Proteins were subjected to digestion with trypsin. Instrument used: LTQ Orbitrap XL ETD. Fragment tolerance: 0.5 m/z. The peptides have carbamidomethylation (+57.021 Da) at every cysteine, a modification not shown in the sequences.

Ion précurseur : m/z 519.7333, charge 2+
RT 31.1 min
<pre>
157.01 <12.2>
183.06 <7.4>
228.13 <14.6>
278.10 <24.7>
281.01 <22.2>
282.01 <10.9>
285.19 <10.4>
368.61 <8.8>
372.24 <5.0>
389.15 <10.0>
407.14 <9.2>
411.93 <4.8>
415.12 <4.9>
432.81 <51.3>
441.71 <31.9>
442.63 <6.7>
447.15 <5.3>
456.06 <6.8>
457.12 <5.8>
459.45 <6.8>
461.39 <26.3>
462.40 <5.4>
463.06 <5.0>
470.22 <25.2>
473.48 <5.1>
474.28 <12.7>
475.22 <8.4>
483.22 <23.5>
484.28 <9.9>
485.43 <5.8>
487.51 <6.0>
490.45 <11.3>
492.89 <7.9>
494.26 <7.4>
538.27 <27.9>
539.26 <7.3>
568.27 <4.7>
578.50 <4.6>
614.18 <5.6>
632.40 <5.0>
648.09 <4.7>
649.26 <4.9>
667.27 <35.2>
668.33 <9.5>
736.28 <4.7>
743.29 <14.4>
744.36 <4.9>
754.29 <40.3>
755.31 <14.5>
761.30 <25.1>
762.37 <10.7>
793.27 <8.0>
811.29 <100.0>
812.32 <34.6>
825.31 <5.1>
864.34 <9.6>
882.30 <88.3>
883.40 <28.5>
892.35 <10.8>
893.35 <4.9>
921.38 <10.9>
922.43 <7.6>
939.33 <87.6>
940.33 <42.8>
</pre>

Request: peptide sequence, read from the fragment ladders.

At charge 2+, a precursor m/z of 519.7333 gives a neutral mass of 1037.452 Da.

y ladder, starting at 19.018 for water plus a proton, read from the C-terminus:
y2 278.10: +259.08 = a gap (could be C(+57.02) + V, or K/Q + M, in either order)
y3 407.14: +129.04 = E
y4 538.27: +131.13 = M
y5 667.27: +129.00 = E
y6 754.29: +87.02 = S
y7 811.29: +57.00 = G
y8 882.30: +71.01 = A
y9 939.33: +57.03 = G
What is left from the last y ion to MH+: 99.13 = V

The b series is read from the N-terminus and starts from a proton (1.007):
b ion 157.01: +156.00 = a gap (could be R, or G + V, in either order)
b ion 228.13: +71.12 = A
b ion 285.19: +57.06 = G
b ion 372.24: +87.05 = S
b ion 761.30: +389.06 = an unresolved gap
b ion 892.35: +131.05 = M
What is left from the last b ion to MH+ less water: 128.10 = K/Q

The spectrum is assigned to VGAGSEMEMK, calculated mass 1037.452 Da. Telling K from Q takes more than these masses.

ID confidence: 99%
Ions assigned: 157.01 (b2+), 228.13 (b3+), 278.10 (y2+), 285.19 (b4+), 372.24 (b5+), 389.15 (y3-H2O+), 407.14 (y3+), 432.81 (y8-H2O++), 441.71 (y8++), 470.22 (y9++), 483.22 (b6-H2O+), 484.28 (b6-H2O+ M+1), 538.27 (y4+), 539.26 (y4+ M+1), 614.18 (b7-H2O+), 649.26 (y5-H2O+), 667.27 (y5+), 668.33 (y5+ M+1), 736.28 (y6-H2O+), 743.29 (b8-H2O+), 744.36 (b8-H2O+ M+1), 754.29 (y6+), 755.31 (y6+ M+1), 761.30 (b8+), 762.37 (b8+ M+1), 793.27 (y7-H2O+), 811.29 (y7+), 812.32 (y7+ M+1), 864.34 (y8-H2O+ or a9+), 882.30 (y8+), 883.40 (y8+ M+1), 892.35 (b9+), 893.35 (b9+ M+1), 921.38 (y9-H2O+), 939.33 (y9+), 940.33 (y9+ M+1)